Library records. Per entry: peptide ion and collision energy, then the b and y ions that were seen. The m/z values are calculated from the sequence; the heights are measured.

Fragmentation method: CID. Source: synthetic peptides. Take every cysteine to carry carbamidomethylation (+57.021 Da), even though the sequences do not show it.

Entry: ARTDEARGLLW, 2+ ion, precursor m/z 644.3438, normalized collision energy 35
• 205.097 : 117 y1
• 228.146 : 83 b2
• 287.135 : 8 b5(2+)
• 318.181 : 136 y2
• 329.193 : 41 b3
• 358.216 : 8 y6(2+)
• 400.704 : 227 b7(2+)
• 429.215 : 87 b8(2+)
• 431.265 : 12 y3
• 444.220 : 999 b4
• 480.251 : 7 y8(2+)
• 485.757 : 273 b9(2+)
• 488.287 : 7 y4
• 542.299 : 874 b10(2+)
• 573.263 : 580 b5
• 608.825 : 61 y10(2+)
• 644.300 : 9 b6
• 644.388 : 9 y5
• 715.425 : 768 y6
• 800.401 : 51 b7
• 844.468 : 812 y7
• 857.422 : 27 b8
• 959.495 : 108 y8
• 970.506 : 25 b9
• 1060.542 : 314 y9
• 1083.591 : 57 b10
• 1216.643 : 1 y10

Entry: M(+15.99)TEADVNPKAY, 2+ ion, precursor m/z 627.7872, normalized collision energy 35
• 182.081 : 30 y1
• 249.090 : 198 b2
• 253.118 : 125 y2
• 346.192 : 2 y6(2+)
• 378.133 : 126 b3
• 381.213 : 86 y3
• 439.224 : 9 y8(2+)
• 449.170 : 97 b4
• 478.266 : 999 y4
• 501.732 : 114 b9(2+)
• 503.746 : 10 y9(2+)
• 537.250 : 524 b10(2+)
• 554.269 : 28 y10(2+)
• 564.197 : 240 b5
• 592.309 : 589 y5
• 663.265 : 264 b6
• 691.377 : 235 y6
• 777.308 : 482 b7
• 806.404 : 281 y7
• 874.361 : 35 b8
• 877.441 : 423 y8
• 1002.456 : 171 b9
• 1006.484 : 274 y9
• 1073.493 : 46 b10
• 1107.532 : 32 y10

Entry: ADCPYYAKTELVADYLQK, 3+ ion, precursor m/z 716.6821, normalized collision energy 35
• 275.171 : 22 y2
• 276.163 : 33 y4(2+)
• 347.102 : 129 b3
• 369.195 : 48 y6(2+)
• 388.255 : 109 y3
• 418.729 : 32 y7(2+)
• 444.155 : 26 b4
• 475.271 : 58 y8(2+)
• 485.210 : 119 b8(2+)
• 551.319 : 78 y4
• 590.316 : 52 y10(2+)
• 600.255 : 112 b10(2+)
• 607.218 : 51 b5
• 656.798 : 303 b11(2+)
• 666.346 : 279 y5
• 689.882 : 283 y12(2+)
• 706.332 : 371 b12(2+)
• 737.383 : 500 y6
• 741.850 : 52 b13(2+)
• 770.281 : 111 b6
• 771.414 : 90 y13(2+)
• 799.364 : 103 b14(2+)
• 836.451 : 308 y7
• 841.319 : 121 b7
• 852.946 : 57 y14(2+)
• 880.895 : 50 b15(2+)
• 901.472 : 999 y15(2+)
• 937.438 : 110 b16(2+)
• 949.535 : 141 y8
• 969.413 : 42 b8
• 981.487 : 150 y16(2+)
• 1001.467 : 205 b17(2+)
• 1039.001 : 3 y17(2+)
• 1070.461 : 14 b9
• 1078.578 : 26 y9
• 1179.626 : 4 y10
• 1199.504 : 48 b10
• 1312.588 : 29 b11
• 1411.656 : 7 b12
• 1541.821 : 1 y13
• 1597.720 : 2 b14
• 1873.868 : 2 b16

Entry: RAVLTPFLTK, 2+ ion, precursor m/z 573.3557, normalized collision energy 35
• 228.146 : 12 b2
• 248.160 : 244 y2
• 271.176 : 9 b5(2+)
• 303.186 : 2 y5(2+)
• 319.703 : 38 b6(2+)
• 327.214 : 28 b3
• 361.245 : 98 y3
• 393.237 : 47 b7(2+)
• 410.252 : 5 y7(2+)
• 440.298 : 82 b4
• 449.779 : 82 b8(2+)
• 459.787 : 73 y8(2+)
• 495.305 : 105 y9(2+)
• 500.303 : 193 b9(2+)
• 508.313 : 34 y4
• 541.346 : 440 b5
• 605.366 : 202 y5
• 638.398 : 15 b6
• 706.413 : 58 y6
• 785.467 : 629 b7
• 819.497 : 35 y7
• 898.551 : 999 b8
• 918.566 : 54 y8
• 989.603 : 92 y9
• 999.599 : 490 b9

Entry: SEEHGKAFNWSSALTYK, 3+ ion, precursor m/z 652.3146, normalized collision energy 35
• 206.116 : 2 y3(2+)
• 217.082 : 83 b2
• 242.095 : 11 b4(2+)
• 298.176 : 25 y5(2+)
• 310.176 : 68 y2
• 346.124 : 56 b3
• 370.172 : 17 b7(2+)
• 385.208 : 19 y7(2+)
• 411.224 : 94 y3
• 443.706 : 75 b8(2+)
• 478.248 : 102 y8(2+)
• 483.183 : 249 b4
• 500.728 : 58 b9(2+)
• 524.308 : 135 y4
• 535.269 : 79 y9(2+)
• 540.205 : 78 b5
• 593.767 : 371 b10(2+)
• 595.345 : 225 y5
• 637.283 : 289 b11(2+)
• 644.322 : 999 y11(2+)
• 668.300 : 68 b6
• 680.799 : 38 b12(2+)
• 682.377 : 427 y6
• 708.370 : 139 y12(2+)
• 716.318 : 64 b13(2+)
• 736.880 : 536 y13(2+)
• 739.337 : 45 b7
• 769.409 : 879 y7
• 772.860 : 71 b14(2+)
• 805.410 : 564 y14(2+)
• 823.384 : 530 b15(2+)
• 869.931 : 213 y15(2+)
• 886.405 : 149 b8
• 904.916 : 127 b16(2+)
• 934.452 : 25 y16(2+)
• 955.488 : 322 y8
• 1000.448 : 76 b9
• 1069.531 : 83 y9
• 1186.528 : 10 b10
• 1216.600 : 23 y10
• 1287.637 : 20 y11
• 1415.732 : 7 y12
• 1431.629 : 6 b13
• 1472.753 : 2 y13

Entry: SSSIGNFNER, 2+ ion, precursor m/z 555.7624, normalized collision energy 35
• 175.071 : 32 b2
• 175.119 : 32 y1
• 262.103 : 30 b3
• 304.162 : 36 y2
• 340.162 : 5 y5(2+)
• 368.672 : 10 y6(2+)
• 375.187 : 97 b4
• 418.204 : 152 y3
• 425.214 : 56 y7(2+)
• 432.209 : 36 b5
• 468.730 : 453 y8(2+)
• 512.246 : 37 y9(2+)
• 565.273 : 126 y4
• 679.316 : 204 y5
• 693.320 : 25 b7
• 736.337 : 999 y6
• 807.363 : 11 b8
• 849.421 : 152 y7
• 936.406 : 113 b9
• 936.453 : 113 y8
• 1023.485 : 1 y9

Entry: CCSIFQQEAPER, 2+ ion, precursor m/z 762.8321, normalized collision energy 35
• 304.162 : 38 y2
• 321.069 : 130 b2
• 365.180 : 37 y6(2+)
• 401.214 : 999 y3
• 408.101 : 93 b3
• 429.209 : 40 y7(2+)
• 472.251 : 465 y4
• 521.185 : 135 b4
• 559.285 : 36 y9(2+)
• 601.294 : 434 y5
• 668.253 : 86 b5
• 682.817 : 16 y11(2+)
• 729.353 : 306 y6
• 796.312 : 80 b6
• 857.411 : 342 y7
• 924.370 : 109 b7
• 1004.480 : 849 y8
• 1053.413 : 230 b8
• 1117.564 : 148 y9
• 1124.450 : 839 b9
• 1204.596 : 250 y10
• 1221.503 : 24 b10
• 1350.545 : 5 b11

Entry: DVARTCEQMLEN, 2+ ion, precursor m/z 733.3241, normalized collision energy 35
• 215.103 : 12 b2
• 262.103 : 76 y2
• 286.140 : 7 b3
• 352.163 : 1 b6(2+)
• 375.187 : 89 y3
• 442.241 : 72 b4
• 480.714 : 19 b8(2+)
• 506.228 : 103 y4
• 543.289 : 32 b5
• 546.234 : 210 b9(2+)
• 602.776 : 571 b10(2+)
• 626.276 : 27 y10(2+)
• 634.286 : 73 y5
• 667.297 : 999 b11(2+)
• 675.811 : 59 y11(2+)
• 703.319 : 73 b6
• 763.329 : 36 y6
• 832.362 : 140 b7
• 923.360 : 17 y7
• 960.420 : 254 b8
• 1024.407 : 50 y8
• 1091.461 : 390 b9
• 1180.509 : 23 y9
• 1204.545 : 544 b10
• 1251.546 : 8 y10
• 1333.588 : 85 b11

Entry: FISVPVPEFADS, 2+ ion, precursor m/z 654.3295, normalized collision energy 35
• 221.077 : 19 y2
• 261.160 : 51 b2
• 292.114 : 9 y3
• 348.192 : 21 b3
• 439.182 : 96 y4
• 447.260 : 137 b4
• 544.313 : 41 b5
• 568.225 : 13 y5
• 643.381 : 644 b6
• 665.278 : 999 y6
• 740.434 : 6 b7
• 764.346 : 13 y7
• 861.399 : 608 y8
• 869.477 : 109 b8
• 960.467 : 22 y9
• 1016.545 : 29 b9
• 1047.499 : 22 y10
• 1087.582 : 44 b10
• 1202.609 : 36 b11

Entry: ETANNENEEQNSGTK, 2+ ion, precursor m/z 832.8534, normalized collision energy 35
• 305.182 : 242 y3
• 392.214 : 264 y4
• 506.257 : 326 y5
• 530.221 : 94 b5
• 625.268 : 115 y11(2+)
• 634.315 : 115 y6
• 682.290 : 193 y12(2+)
• 717.808 : 280 y13(2+)
• 763.358 : 534 y7
• 768.332 : 484 y14(2+)
• 773.306 : 49 b7
• 892.401 : 335 y8
• 902.349 : 136 b8
• 1006.444 : 999 y9
• 1031.391 : 90 b9
• 1135.486 : 168 y10
• 1273.493 : 139 b11
• 1360.525 : 98 b12
• 1518.594 : 145 b14

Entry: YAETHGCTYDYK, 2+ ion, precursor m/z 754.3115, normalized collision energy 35
• 235.108 : 33 b2
• 310.176 : 425 y2
• 330.143 : 1 b6(2+)
• 364.150 : 31 b3
• 410.158 : 1 b7(2+)
• 425.176 : 54 y6(2+)
• 425.203 : 54 y3
• 460.682 : 2 b8(2+)
• 465.198 : 26 b4
• 522.216 : 93 y8(2+)
• 542.214 : 4 b9(2+)
• 572.740 : 160 y9(2+)
• 588.266 : 47 y4
• 599.727 : 26 b10(2+)
• 602.257 : 150 b5
• 637.261 : 146 y10(2+)
• 659.278 : 57 b6
• 672.780 : 138 y11(2+)
• 681.259 : 7 b11(2+)
• 689.314 : 59 y5
• 819.309 : 46 b7
• 849.345 : 78 y6
• 906.366 : 625 y7
• 920.357 : 47 b8
• 1043.425 : 340 y8
• 1083.420 : 71 b9
• 1144.473 : 187 y9
• 1198.447 : 999 b10
• 1273.515 : 61 y10
• 1344.552 : 8 y11
• 1361.510 : 139 b11

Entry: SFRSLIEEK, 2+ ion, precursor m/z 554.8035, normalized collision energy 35
• 235.108 : 10 b2
• 239.624 : 1 b4(2+)
• 276.155 : 261 y2
• 296.166 : 2 b5(2+)
• 316.187 : 1 y5(2+)
• 352.708 : 4 b6(2+)
• 359.703 : 2 y6(2+)
• 391.209 : 46 b3
• 405.198 : 53 y3
• 417.229 : 6 b7(2+)
• 437.753 : 14 y7(2+)
• 478.241 : 19 b4
• 481.751 : 5 b8(2+)
• 511.287 : 21 y8(2+)
• 518.282 : 52 y4
• 591.325 : 97 b5
• 631.366 : 16 y5
• 704.409 : 362 b6
• 718.398 : 72 y6
• 833.452 : 999 b7
• 874.499 : 17 y7
• 962.494 : 460 b8
• 1021.568 : 1 y8